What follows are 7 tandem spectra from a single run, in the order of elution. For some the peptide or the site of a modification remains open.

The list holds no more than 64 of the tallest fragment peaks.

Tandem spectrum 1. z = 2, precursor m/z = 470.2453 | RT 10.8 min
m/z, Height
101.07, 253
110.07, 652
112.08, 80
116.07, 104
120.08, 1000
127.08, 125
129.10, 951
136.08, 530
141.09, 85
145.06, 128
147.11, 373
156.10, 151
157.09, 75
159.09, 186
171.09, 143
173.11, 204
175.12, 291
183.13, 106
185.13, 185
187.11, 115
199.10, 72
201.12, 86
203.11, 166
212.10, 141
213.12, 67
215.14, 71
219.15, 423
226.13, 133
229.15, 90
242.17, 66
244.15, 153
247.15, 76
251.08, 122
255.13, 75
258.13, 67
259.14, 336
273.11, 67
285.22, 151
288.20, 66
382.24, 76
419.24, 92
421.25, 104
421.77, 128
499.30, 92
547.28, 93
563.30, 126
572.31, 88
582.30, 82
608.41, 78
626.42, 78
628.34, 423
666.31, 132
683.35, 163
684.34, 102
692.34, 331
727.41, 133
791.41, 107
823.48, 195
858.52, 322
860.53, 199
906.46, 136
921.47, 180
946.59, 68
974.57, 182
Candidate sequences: {"FVELM[Oxidation]QR picked at isotope +1": "possible"}
Labelled peaks:
immonium Q 101.07
immonium F 120.08
y1+ 175.12
a2+ 219.15
b2+ 247.15
y4-CH4SO+ 499.30
y4+ 563.30
y5-CH4SO+ 628.34
y5+ 692.34
y6-CH4SO+ 727.41
y6+ 791.41

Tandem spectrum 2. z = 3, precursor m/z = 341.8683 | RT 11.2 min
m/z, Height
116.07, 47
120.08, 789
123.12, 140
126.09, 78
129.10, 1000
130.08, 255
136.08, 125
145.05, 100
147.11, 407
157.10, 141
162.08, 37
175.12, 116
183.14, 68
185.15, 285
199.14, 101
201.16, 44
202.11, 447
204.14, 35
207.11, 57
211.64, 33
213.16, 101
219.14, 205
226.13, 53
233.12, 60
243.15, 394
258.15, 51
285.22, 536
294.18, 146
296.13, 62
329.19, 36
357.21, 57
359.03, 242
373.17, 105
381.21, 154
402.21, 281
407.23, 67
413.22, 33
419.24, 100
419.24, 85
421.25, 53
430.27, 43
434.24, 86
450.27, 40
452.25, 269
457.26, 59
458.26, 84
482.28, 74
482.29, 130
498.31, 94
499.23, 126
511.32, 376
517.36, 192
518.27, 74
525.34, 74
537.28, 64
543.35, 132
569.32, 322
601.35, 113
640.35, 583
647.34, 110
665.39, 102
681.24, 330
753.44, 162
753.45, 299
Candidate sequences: {"LKDTIASFK picked at isotope +1": "probable"}
Mods: none | Monoisotopic mass: 1021.5808 Da | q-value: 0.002
Labelled peaks:
immonium F 120.08
y1-H2O+ 129.10
y1+ 147.11
y2+ 294.18
b3+ 357.21
y3+ 381.21
a4+ 430.27
y4-H2O+ 434.24
y4+ 452.25
b4+ 458.26

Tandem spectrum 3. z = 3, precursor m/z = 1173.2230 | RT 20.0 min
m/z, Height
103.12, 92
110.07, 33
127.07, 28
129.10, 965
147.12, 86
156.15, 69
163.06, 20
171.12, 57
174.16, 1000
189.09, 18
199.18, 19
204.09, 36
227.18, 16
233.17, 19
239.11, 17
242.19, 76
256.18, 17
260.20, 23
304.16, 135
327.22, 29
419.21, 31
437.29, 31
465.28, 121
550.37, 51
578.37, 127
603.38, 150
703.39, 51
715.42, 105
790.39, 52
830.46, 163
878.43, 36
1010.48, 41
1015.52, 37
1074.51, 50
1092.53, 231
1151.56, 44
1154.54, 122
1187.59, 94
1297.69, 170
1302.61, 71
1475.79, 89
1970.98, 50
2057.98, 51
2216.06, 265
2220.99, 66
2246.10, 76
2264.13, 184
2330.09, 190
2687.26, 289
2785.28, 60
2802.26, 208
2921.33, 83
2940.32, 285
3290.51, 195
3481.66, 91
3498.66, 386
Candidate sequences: {"LITHIHDGQGN[Deamidated]DGTSTGGGGTQDYFQRPTSGTLK": "likely"}
Labelled peaks:
immonium H 110.07
y1-H2O+ 129.10
a2+ 199.18
b2+ 227.18
y2-H2O+ 242.19
y2+ 260.20
a4+ 437.29
b4+ 465.28
a5+ 550.37
b5+ 578.37
y7+ 703.39
b6+ 715.42
b7+ 830.46
y16++ 878.43
b9+ 1015.52
b11+ 1187.59
y11+ 1297.69
b12+ 1302.61
y19+ 1970.98
y20+ 2057.98
y22+ 2216.06
b23+ 2220.99
y28-H2O+ 2785.28
y29+ 2940.32

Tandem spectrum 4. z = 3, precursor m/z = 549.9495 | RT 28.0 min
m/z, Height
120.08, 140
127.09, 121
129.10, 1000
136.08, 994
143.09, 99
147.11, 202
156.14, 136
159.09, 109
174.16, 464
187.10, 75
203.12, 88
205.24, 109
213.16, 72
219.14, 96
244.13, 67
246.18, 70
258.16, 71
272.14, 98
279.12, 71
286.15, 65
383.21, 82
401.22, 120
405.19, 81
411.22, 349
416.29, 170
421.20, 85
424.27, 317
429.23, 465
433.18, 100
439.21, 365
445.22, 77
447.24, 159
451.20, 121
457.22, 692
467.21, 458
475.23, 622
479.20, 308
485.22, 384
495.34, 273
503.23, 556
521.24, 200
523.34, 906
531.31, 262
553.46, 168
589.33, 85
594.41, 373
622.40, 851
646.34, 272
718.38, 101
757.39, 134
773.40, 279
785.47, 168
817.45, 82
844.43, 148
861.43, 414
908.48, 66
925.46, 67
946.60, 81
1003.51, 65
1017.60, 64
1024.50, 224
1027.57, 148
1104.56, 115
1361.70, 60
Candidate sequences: {"VWASVTDAVEGEAGKK picked at isotope +1": "likely"}
Labelled peaks:
y1-H2O+ 129.10
y1+ 147.11
immonium W 159.09
a2+ 258.16
b2+ 286.15
y6+ 589.33
y7+ 718.38
y8+ 817.45
y10+ 1003.51
y11+ 1104.56
y14+ 1361.70

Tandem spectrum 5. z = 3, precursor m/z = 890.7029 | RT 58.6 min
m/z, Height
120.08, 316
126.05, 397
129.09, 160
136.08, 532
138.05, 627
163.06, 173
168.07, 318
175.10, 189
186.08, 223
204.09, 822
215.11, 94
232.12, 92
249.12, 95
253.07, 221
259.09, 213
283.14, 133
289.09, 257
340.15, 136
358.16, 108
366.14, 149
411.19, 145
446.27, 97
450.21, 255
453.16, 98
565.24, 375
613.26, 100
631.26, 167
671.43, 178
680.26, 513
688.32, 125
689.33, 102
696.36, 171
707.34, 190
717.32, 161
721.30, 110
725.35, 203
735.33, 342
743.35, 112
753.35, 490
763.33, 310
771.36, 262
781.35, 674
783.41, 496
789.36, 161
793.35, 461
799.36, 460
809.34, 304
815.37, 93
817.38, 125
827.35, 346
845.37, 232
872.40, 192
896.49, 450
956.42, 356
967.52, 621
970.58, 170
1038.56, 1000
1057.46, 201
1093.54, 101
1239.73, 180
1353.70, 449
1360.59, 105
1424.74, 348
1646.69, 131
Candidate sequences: {"SSYDFFSQSNFDSTTYLDN[Deamidated]GMSR": "probable"}
Mods: deamidation on N19 | Monoisotopic mass: 2669.0864 Da | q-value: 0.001
Labelled peaks:
immonium F 120.08
immonium Y 136.08
y4+ 450.21
b4+ 453.16
y5+ 565.24
y6+ 680.26
y7+ 793.35
y8+ 956.42
y9+ 1057.46

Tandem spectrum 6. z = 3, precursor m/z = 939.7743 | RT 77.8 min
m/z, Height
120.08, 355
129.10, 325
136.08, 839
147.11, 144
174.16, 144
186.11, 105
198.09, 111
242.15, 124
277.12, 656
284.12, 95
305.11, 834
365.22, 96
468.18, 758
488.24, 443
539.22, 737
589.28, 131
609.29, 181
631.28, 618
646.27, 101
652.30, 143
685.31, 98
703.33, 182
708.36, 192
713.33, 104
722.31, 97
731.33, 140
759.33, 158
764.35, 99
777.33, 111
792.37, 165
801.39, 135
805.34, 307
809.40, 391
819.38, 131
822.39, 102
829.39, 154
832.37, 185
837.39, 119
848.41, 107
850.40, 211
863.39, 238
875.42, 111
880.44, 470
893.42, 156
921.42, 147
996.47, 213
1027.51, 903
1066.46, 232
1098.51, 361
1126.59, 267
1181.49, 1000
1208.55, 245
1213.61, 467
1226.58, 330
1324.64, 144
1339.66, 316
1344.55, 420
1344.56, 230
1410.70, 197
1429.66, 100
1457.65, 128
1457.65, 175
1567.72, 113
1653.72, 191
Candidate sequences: {"YRPECSYNADYLQSVFATVDEFAK picked at isotope +1": "probable"}
Mods: none | Monoisotopic mass: 2815.2799 Da | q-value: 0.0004
Labelled peaks:
immonium F 120.08
y1-H2O+ 129.10
immonium Y 136.08
y3+ 365.22
y5+ 609.29
y6+ 708.36
y7-NH3+ 792.37
y7+ 809.40
y8+ 880.44
y9+ 1027.51
y10+ 1126.59
b10-H2O+ 1181.49
y11+ 1213.61
y12-NH3+ 1324.64
b11-H2O+ 1344.55

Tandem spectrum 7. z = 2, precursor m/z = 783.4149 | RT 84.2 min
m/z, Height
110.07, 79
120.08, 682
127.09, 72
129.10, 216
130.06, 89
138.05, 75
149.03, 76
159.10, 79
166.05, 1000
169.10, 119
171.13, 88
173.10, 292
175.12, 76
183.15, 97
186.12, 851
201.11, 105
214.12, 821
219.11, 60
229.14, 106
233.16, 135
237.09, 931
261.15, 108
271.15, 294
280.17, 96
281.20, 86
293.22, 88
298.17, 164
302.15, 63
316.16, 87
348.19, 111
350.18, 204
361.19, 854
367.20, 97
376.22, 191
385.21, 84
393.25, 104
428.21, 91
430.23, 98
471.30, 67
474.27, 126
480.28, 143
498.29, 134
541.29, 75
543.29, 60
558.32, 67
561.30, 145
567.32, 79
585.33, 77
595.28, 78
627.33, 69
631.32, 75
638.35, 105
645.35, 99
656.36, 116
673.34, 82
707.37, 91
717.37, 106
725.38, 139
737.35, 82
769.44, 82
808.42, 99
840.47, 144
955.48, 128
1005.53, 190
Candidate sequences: {"NVFISPLSISSALAM[Oxidation]": "confident"}
Mods: oxidation on M15 | Monoisotopic mass: 1564.8171 Da | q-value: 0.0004
Labelled peaks:
immonium F 120.08
y1+ 166.05
a2+ 186.12
b2+ 214.12
y2+ 237.09
int FIS 348.19
y3+ 350.18
b3+ 361.19
int SPLS 385.21
b4+ 474.27
int PLSIS 498.29
b5-H2O+ 543.29
b5+ 561.30
y6+ 595.28
b8-H2O+ 840.47
y10+ 1005.53

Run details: Protein digestion was performed with trypsin.